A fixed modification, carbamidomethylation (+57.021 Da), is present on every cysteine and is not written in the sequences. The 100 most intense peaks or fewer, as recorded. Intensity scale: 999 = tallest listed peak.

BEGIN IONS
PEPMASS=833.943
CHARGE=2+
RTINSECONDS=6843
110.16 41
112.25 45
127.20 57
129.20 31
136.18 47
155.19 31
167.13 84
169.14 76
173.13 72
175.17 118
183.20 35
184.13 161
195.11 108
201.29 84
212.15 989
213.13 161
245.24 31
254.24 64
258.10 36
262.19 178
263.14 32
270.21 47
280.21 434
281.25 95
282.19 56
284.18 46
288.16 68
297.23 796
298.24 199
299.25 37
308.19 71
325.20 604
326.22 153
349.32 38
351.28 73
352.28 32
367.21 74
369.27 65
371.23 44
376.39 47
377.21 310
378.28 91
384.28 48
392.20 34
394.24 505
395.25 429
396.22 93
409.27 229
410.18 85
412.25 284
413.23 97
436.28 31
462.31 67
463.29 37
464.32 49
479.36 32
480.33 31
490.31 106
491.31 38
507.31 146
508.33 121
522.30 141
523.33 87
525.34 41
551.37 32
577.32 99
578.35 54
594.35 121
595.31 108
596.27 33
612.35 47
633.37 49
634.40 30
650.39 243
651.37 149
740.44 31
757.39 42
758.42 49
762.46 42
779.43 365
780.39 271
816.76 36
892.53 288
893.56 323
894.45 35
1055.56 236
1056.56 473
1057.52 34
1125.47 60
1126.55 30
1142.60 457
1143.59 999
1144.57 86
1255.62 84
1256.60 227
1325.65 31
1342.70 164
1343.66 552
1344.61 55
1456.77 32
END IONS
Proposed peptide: (+26)-QGISLSYLEQLFSR (confidence 85%)
Modifications: an acetaldehyde adduct on the N-terminus
Calculated monoisotopic mass: 1665.8726 Da
Bond coverage: 13 of 13
Measured neutral mass: 1665.871 Da
Residues whose order the peaks leave open: none
Marked peaks: 127.20 -> a1, 136.18 -> imm Y, 155.19 -> b1, 175.17 -> y1, 184.13 -> a2, 195.11 -> b2-NH3, 212.15 -> b2, 245.24 -> y2-NH3, 262.19 -> y2, 297.23 -> a3, 308.19 -> b3-NH3, 325.20 -> b3, 384.28 -> a4, 392.20 -> y3-NH3, 394.24 -> b4-H2O, 409.27 -> y3, 410.18 -> y3 M+1, 412.25 -> b4, 413.23 -> b4 M+1, 507.31 -> b5-H2O, 522.30 -> y4, 525.34 -> b5, 594.35 -> b6-H2O, 612.35 -> b6, 633.37 -> y5-NH3, 650.39 -> y5, 757.39 -> b7-H2O, 758.42 -> b7-NH3, 762.46 -> y6-NH3, 779.43 -> y6, 892.53 -> y7, 1055.56 -> y8, 1142.60 -> y9, 1255.62 -> y10, 1325.65 -> y11-NH3, 1342.70 -> y11

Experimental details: Recorded for this sample: organism: Salmonella enterica serovar Typhimurium; material: cells; medium: M9CA medium with glucose. Digested with trypsin. Recorded on Orbitrap Fusion Lumos. Fragment m/z values are accurate only to about 0.5.